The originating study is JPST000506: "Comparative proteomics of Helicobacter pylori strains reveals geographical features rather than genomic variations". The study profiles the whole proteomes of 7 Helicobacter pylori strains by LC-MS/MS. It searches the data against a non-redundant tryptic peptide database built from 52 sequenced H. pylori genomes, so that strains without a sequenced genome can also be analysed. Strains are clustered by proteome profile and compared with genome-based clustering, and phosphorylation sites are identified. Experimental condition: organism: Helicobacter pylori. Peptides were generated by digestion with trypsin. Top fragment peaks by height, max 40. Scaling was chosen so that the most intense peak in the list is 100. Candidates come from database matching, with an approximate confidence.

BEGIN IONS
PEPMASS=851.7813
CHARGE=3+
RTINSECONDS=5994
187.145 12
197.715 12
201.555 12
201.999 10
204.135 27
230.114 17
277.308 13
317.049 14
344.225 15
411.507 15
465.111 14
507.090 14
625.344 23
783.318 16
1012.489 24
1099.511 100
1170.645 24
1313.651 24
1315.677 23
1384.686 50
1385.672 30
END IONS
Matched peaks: 204.135 -> y2, 625.344 -> y5, 1012.489 -> y9, 1099.511 -> y10, 1313.651 -> y12, 1384.686 -> y13, 230.114 -> internal TQ
Hits: {"KVGGKEEITQVATISANSDH(cam)NIGK": "35%"}
Precursor neutral mass: 2552.322 Da